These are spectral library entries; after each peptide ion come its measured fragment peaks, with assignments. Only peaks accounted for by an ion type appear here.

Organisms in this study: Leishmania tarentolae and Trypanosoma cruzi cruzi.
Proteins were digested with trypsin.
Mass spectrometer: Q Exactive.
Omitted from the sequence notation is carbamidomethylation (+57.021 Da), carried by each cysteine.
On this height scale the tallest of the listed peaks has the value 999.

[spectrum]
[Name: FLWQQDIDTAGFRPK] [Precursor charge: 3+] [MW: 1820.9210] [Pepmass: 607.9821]
idx, m/z, intensità, assegnazione
1, 159.091, 999, immonium W
2, 233.164, 829, a2+
3, 244.093, 68, int(QD)
4, 244.166, 62, y2+
5, 257.124, 71, int(QQ)
6, 261.159, 210, b2+
7, 272.172, 81, int(LW-CO)
8, 300.170, 109, int(LW)
9, 315.144, 396, int(WQ)
10, 388.721, 65, y7++
11, 558.230, 111, int(WQQD)
12, 604.357, 681, y5+
13, 615.322, 76, y11-H2O++
14, 615.806, 93, y11-NH3++
15, 675.391, 358, y6+
16, 679.342, 219, y12-H2O++
17, 679.844, 415, y12-NH3++
18, 772.888, 59, y13-NH3++
19, 773.382, 69, y13-NH3++ isotope
20, 776.441, 421, y7+
21, 818.372, 78, b6+
22, 873.453, 73, y8-H2O+
23, 891.465, 426, y8+
24, 1004.550, 139, y9+
25, 1119.573, 175, y10+
26, 1120.584, 232, y10+ isotope
27, 1230.620, 91, y11-NH3+
28, 1247.644, 168, y11+
29, 1248.637, 238, y11+ isotope
How sure: 0.99

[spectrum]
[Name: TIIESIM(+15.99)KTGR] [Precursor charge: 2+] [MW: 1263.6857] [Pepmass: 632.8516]
idx, m/z, intensità, assegnazione
1, 175.119, 31, y1+
2, 187.144, 999, a2+
3, 215.139, 532, b2+
4, 243.134, 92, int(IE)
5, 276.136, 46, int(M(+15.99)K)
6, 328.224, 55, b3+
7, 330.166, 44, int(IES)
8, 333.187, 58, y3+
9, 372.722, 36, y7-CH4SO++
10, 404.720, 79, y7++
11, 457.263, 37, b4+
12, 460.233, 36, y8-H2O++
13, 461.282, 85, y4+
14, 469.241, 36, y8++
15, 493.783, 118, y9-CH4SO++
16, 525.782, 242, y9++
17, 544.319, 64, y5-CH4SO+
18, 600.850, 131, p-CH4SO++
19, 608.314, 61, y5+
20, 721.402, 68, y6+
21, 744.435, 101, y7-CH4SO+
22, 808.437, 147, y7+
23, 873.474, 113, y8-CH4SO+
24, 937.476, 221, y8+
25, 986.559, 199, y9-CH4SO+
26, 1050.559, 229, y9+
How sure: 0.99

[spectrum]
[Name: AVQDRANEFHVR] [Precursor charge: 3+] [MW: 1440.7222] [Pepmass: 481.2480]
idx, m/z, intensità, assegnazione
1, 101.071, 49, immonium Q
2, 110.072, 93, immonium H
3, 120.081, 65, immonium F
4, 143.118, 421, a2+
5, 171.113, 61, b2+
6, 175.119, 154, y1+
7, 206.126, 27, y3++
8, 274.187, 40, y2+
9, 411.245, 79, y3+
10, 424.546, 30, y10+++
11, 457.570, 35, y11+++
12, 514.770, 108, y8++
13, 558.316, 57, y4+
14, 572.287, 223, y9++
15, 627.309, 107, y10-H2O++
16, 627.804, 243, y10-NH3++
17, 636.314, 999, y10++
18, 685.848, 135, y11++
19, 884.425, 31, b8+
How sure: 0.99

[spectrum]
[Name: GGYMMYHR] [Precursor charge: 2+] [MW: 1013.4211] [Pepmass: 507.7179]
idx, m/z, intensità, assegnazione
1, 87.056, 26, a2+
2, 104.053, 109, immonium M
3, 110.071, 67, immonium H
4, 136.075, 999, immonium Y
5, 175.119, 231, y1+
6, 278.113, 207, b3+
7, 295.149, 48, y2-NH3+
8, 312.177, 101, y2+
9, 369.163, 57, y5++
10, 450.692, 25, y6++
11, 475.241, 246, y3+
12, 479.208, 22, y7++
13, 606.281, 415, y4+
14, 720.297, 29, y5-NH3+
15, 737.318, 337, y5+
16, 900.381, 33, y6+
How sure: 0.99

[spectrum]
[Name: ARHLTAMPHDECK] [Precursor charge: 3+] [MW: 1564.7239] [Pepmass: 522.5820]
idx, m/z, intensità, assegnazione
1, 129.102, 517, y1-H2O+
2, 147.113, 224, y1+
3, 281.166, 317, b5-H2O++
4, 290.170, 242, b5++
5, 307.143, 375, y2+
6, 393.166, 543, y6++
7, 551.211, 342, y4+
8, 650.370, 801, b6+
9, 688.281, 244, y5+
10, 753.418, 491, a7+
11, 781.414, 499, b7+
12, 785.326, 999, y6+
How sure: 0.99

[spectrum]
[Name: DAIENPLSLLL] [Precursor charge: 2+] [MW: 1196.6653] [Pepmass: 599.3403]
idx, m/z, intensità, assegnazione
1, 86.097, 999, immonium L/I
2, 132.102, 121, y1+
3, 159.076, 68, a2+
4, 187.071, 81, b2+
5, 227.173, 31, y2-H2O+
6, 245.186, 136, y2+
7, 280.165, 48, int(PLS-H2O)
8, 298.175, 35, int(PLS)
9, 300.155, 80, b3+
10, 325.187, 33, int(NPL)
11, 357.178, 32, int(IEN)
12, 412.217, 30, int(NPLS)
13, 543.239, 64, b5+
14, 640.292, 30, b6+
15, 822.397, 75, b8-H2O+
How sure: 0.99